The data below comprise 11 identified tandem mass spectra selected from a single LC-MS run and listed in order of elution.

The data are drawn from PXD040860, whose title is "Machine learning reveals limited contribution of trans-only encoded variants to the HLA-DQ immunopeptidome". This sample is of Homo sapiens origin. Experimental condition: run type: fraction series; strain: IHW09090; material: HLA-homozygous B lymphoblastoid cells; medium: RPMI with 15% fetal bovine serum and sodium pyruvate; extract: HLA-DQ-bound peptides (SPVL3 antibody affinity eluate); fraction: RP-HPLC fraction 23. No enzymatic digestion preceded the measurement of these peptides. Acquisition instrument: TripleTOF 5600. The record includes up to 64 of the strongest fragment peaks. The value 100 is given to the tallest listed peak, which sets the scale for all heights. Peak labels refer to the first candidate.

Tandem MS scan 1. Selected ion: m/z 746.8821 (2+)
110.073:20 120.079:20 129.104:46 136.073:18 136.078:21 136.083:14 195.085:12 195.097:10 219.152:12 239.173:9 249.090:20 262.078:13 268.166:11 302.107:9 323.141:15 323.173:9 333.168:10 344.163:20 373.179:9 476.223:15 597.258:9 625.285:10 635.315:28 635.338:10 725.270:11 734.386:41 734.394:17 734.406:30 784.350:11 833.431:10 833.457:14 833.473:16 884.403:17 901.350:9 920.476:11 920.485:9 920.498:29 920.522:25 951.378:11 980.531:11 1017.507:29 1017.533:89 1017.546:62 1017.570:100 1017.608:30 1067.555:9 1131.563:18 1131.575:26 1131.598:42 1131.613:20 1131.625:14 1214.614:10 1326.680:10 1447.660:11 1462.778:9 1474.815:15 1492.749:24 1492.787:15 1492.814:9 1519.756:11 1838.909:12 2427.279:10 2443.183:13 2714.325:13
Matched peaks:
immonium F: 120.079
b3-H2O: 344.163
b4: 476.223
y6: 635.315
y7: 734.394
y8: 833.457
y9: 920.498
y10: 1017.546
y11: 1131.598
precursor: 1492.749
Call: ITM(ox)NPSVVQRAFGG [90%]

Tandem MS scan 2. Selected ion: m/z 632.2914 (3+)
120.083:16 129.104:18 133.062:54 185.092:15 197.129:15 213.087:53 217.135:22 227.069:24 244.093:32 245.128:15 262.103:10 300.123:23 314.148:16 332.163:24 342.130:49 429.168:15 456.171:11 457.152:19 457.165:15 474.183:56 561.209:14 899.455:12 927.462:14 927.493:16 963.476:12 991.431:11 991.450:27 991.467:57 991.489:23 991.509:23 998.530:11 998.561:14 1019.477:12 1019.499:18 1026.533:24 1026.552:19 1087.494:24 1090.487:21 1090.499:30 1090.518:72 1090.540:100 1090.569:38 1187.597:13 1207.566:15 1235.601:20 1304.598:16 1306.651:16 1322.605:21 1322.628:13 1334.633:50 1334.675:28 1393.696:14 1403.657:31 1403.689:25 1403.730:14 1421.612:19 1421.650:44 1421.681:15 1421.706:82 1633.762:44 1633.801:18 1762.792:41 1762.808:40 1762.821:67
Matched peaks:
immonium F: 120.083
y1: 133.062
b2: 197.129
y2-H2O: 244.093
y2: 262.103
internal YAP: 332.163
internal PDE: 342.130
y4-H2O: 456.171
y4-NH3: 457.152
y4: 474.183
y5: 561.209
a9: 991.509
b9: 1019.499
b10-CH4SO: 1026.533
b10: 1090.540
b11: 1187.597
b12: 1334.675
a13: 1393.696
b13-H2O: 1403.689
b13: 1421.681
b15: 1633.762
b16: 1762.808
Call: VPLGEM(ox)RGYAPFSPDEN [99%]

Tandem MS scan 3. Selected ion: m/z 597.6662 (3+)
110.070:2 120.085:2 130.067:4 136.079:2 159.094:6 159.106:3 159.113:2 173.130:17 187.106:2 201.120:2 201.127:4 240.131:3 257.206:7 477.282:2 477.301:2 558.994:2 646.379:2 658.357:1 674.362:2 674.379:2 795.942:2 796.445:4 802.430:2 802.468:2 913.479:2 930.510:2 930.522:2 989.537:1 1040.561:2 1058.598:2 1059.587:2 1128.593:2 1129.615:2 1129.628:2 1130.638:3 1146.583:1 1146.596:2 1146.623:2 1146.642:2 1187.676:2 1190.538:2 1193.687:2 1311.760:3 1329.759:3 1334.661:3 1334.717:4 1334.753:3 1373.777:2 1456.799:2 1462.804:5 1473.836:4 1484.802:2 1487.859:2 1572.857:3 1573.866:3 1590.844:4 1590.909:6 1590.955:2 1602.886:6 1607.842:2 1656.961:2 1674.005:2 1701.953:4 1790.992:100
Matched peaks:
immonium W: 159.094
a2: 173.130
b2: 201.120
y14^2+: 795.942
y14^2+ isotope: 796.445
b10: 1130.638
y11: 1187.676
b12-H2O: 1311.760
b12: 1329.759
y12: 1334.717
y13: 1462.804
y14-H2O: 1572.857
y14-NH3: 1573.866
y14: 1590.844
b14: 1602.886
b15: 1701.953
precursor: 1790.992
Call: SIQKFGERALKAWSVA [99%]

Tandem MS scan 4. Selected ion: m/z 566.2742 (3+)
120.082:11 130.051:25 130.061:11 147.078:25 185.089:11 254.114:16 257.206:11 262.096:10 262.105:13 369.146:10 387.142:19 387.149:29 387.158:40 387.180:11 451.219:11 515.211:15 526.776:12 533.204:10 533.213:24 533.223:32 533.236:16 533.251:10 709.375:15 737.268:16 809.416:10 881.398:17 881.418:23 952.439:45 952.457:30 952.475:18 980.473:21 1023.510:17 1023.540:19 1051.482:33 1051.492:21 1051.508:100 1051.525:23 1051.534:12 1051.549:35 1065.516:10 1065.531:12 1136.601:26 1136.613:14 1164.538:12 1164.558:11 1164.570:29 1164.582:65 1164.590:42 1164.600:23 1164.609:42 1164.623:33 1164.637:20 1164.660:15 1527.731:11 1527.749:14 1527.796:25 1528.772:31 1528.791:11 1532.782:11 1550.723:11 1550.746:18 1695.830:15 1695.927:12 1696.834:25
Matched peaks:
immonium F: 120.082
y1-NH3: 130.051
y1: 147.078
y2: 262.105
y5-H2O: 515.211
y5: 533.223
y15^3+: 533.251
b7: 809.416
b9: 980.473
b10: 1051.508
a11: 1136.601
b11: 1164.590
b15: 1550.746
Call: VPFWAHAGNAIPSSDQ [90%]

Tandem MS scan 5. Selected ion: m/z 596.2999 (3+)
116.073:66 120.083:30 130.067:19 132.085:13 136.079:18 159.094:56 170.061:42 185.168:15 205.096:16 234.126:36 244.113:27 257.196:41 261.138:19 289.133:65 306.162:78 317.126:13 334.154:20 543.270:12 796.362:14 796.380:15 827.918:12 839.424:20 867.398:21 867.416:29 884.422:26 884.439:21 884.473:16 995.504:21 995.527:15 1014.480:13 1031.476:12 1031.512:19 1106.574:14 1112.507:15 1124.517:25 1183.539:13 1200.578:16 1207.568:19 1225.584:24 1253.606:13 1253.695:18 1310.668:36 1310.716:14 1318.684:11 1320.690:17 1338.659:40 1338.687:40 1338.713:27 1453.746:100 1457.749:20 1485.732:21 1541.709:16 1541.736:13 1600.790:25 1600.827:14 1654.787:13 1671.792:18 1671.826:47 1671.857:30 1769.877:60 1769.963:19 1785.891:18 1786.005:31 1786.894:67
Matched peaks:
immonium F: 120.083
immonium W: 159.094
a2: 306.162
b2: 334.154
b14-NH3^2+: 827.918
b9-NH3: 1112.507
b10-NH3: 1183.539
b10: 1200.578
b11-H2O: 1310.668
y13: 1453.746
b13-NH3: 1541.709
y14: 1600.827
b14-NH3: 1654.787
b14: 1671.826
precursor: 1786.894
Call: WFGFYRSGQAKETIP [90%]

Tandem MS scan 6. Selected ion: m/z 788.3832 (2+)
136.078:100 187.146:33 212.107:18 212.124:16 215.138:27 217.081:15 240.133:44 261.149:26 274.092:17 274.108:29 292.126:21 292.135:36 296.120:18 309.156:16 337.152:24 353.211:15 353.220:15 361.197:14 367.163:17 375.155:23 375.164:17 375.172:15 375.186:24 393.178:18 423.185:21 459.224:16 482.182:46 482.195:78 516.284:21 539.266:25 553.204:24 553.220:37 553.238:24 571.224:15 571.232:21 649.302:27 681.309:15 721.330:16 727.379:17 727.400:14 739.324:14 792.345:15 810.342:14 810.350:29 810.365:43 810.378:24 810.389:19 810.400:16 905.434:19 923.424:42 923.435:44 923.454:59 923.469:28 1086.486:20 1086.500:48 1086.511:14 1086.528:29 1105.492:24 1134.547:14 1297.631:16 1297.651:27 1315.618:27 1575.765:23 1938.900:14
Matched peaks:
immonium Y: 136.078
internal APA: 240.133
y2: 261.149
b3-H2O: 296.120
internal PAAL: 353.220
b4-H2O: 367.163
internal YQT-H2O: 375.164
internal YQT: 393.178
b5-H2O: 482.182
internal PAALY: 516.284
b6-H2O: 553.220
b6: 571.232
b8: 739.324
b9-H2O: 792.345
b9: 810.365
b10-H2O: 905.434
b10: 923.454
b11: 1086.511
b13-H2O: 1297.631
b13: 1315.618
precursor: 1575.765
Call: EPSADAPAALYQTIE [90%]

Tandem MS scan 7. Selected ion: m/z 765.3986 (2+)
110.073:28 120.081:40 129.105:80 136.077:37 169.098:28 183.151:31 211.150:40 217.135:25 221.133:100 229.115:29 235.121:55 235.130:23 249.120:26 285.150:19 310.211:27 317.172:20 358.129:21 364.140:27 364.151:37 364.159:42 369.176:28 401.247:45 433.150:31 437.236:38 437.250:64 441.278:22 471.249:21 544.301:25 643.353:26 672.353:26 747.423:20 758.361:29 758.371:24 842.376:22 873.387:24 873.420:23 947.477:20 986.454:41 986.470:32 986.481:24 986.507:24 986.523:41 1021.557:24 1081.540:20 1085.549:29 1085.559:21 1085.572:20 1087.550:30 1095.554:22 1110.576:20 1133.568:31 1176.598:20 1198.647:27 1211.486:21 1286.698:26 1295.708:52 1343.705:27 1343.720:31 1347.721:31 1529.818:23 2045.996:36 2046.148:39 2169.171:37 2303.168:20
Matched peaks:
immonium F: 120.081
y6: 643.353
y7: 758.371
y8: 873.420
y9: 986.481
b9: 986.523
y10: 1085.559
y11: 1198.647
y12: 1295.708
Call: SFPLVLDDVNPSAR [90%]

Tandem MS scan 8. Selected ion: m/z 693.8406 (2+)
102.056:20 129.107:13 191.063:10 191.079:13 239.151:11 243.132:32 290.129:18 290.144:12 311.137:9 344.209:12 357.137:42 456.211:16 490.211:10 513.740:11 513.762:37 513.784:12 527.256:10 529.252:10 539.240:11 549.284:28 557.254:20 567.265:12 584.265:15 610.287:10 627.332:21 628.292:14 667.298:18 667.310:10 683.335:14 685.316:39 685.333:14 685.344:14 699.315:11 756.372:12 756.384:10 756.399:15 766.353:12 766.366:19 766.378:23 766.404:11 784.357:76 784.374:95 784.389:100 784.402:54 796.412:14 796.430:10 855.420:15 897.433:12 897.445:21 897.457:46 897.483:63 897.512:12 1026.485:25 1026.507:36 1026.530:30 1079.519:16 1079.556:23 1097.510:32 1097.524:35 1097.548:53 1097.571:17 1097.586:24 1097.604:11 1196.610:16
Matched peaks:
immonium E: 102.056
y2: 191.063
y3: 290.129
internal PGSD: 357.137
y5: 490.211
b6-H2O: 539.240
b6: 557.254
b7-H2O: 610.287
b7: 628.292
b8-H2O: 667.310
b8: 685.316
precursor-NH3^2+: 685.333
a9: 756.384
b9-H2O: 766.378
b9: 784.389
b10: 897.457
b11: 1026.507
b12-H2O: 1079.519
b12: 1097.548
b13: 1196.610
Call: TPGSDVAGVIEAVGD [99%]

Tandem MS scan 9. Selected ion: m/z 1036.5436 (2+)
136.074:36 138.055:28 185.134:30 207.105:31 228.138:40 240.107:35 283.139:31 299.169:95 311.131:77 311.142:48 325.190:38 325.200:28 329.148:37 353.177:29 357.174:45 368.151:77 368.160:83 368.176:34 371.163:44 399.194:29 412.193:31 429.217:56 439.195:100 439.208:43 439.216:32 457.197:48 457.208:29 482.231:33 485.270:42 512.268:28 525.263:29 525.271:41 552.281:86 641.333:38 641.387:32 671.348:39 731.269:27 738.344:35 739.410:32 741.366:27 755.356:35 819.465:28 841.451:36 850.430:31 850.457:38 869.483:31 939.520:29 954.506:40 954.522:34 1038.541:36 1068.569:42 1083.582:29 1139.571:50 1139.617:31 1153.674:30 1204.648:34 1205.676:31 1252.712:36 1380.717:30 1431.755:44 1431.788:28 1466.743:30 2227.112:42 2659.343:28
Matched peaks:
b3-H2O: 311.131
b3: 329.148
b4-H2O: 368.160
b5-H2O: 439.195
b5: 457.208
b6-H2O: 552.281
b7: 641.333
b8-NH3: 738.344
b8: 755.356
b9-H2O: 850.430
b11: 1038.541
y11: 1204.648
y13: 1431.755
b15: 1466.743
Call: EAQGALANIAVDKANLEIMT [90%]

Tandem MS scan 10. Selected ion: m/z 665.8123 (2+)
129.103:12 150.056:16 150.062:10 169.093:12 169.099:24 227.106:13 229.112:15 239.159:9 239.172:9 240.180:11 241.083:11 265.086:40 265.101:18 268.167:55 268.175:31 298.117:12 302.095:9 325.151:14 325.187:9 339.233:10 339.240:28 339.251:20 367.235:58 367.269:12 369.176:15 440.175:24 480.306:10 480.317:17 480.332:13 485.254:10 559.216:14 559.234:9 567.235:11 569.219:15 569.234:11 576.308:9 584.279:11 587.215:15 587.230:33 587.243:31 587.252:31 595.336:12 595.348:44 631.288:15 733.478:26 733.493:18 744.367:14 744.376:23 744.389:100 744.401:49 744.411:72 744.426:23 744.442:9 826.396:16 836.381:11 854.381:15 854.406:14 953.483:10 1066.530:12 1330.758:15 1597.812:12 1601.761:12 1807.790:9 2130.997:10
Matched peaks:
y1: 150.056
y2: 265.086
b3: 302.095
a6: 559.234
b6-H2O: 569.219
y5: 576.308
b6: 587.230
y7: 744.401
b9-H2O: 836.381
b9: 854.381
b11: 1066.530
Call: GDEEGVPAVVIDM [99%]

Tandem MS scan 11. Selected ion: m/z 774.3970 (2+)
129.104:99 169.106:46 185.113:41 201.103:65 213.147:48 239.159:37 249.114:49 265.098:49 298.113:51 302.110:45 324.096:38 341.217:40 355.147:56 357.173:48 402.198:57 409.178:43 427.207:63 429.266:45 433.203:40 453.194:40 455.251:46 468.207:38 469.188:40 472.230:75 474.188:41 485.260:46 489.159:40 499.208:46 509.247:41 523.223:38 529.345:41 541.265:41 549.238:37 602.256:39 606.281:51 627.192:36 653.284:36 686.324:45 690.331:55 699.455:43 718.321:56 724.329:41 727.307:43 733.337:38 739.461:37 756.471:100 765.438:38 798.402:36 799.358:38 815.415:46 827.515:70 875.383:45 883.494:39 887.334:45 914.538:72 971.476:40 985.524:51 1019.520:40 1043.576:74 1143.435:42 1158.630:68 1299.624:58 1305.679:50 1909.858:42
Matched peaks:
y4: 529.345
y6: 699.455
y7: 756.471
y8: 827.515
y9: 914.538
y10: 1043.576
y11: 1158.630
y12: 1305.679
Call: IEFDESAGAVLRIQ [90%]